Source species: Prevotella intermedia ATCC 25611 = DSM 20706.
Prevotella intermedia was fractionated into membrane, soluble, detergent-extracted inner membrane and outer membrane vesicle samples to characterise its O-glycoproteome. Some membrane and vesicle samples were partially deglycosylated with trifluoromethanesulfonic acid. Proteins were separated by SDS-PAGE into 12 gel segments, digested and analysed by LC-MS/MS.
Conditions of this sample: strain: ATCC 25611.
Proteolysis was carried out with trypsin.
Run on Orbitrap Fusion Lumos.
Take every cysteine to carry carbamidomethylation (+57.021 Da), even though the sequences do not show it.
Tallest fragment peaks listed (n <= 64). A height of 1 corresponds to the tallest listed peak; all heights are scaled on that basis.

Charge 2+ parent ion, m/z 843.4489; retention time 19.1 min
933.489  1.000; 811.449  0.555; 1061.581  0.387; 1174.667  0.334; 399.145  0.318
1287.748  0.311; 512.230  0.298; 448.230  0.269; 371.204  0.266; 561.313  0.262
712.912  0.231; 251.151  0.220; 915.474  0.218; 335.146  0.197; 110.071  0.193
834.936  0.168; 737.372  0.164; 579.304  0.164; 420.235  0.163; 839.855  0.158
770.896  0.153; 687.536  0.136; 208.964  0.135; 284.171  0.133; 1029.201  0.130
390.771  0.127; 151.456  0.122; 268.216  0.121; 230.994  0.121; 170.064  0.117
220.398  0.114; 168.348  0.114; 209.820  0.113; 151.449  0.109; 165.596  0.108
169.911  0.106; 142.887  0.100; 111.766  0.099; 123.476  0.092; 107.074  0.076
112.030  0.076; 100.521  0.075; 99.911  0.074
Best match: NM(+15.99)HLLKPVSAHASHK (confident)
Elemental formula: C73H120N24O20S
Calculated mass: 1684.8831 Da
Error: +0.1 ppm
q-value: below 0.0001
Fragment ions: 284.171 [y2], 371.204 [y3], 579.304 [y5], 737.372 [y7], 933.489 [y9], 1061.581 [y10], 1174.667 [y11], 1287.748 [y12], 712.912 [y13²⁺], 399.145 [b3], 512.230 [b4], 915.474 [y9-H2O], 335.146 [b3-CH4SO], 448.230 [b4-CH4SO], 561.313 [b5-CH4SO], 811.449 [p-CH4SO²⁺], 834.936 [p-NH3²⁺], 251.151 [int(HL)], 110.071 [H immonium]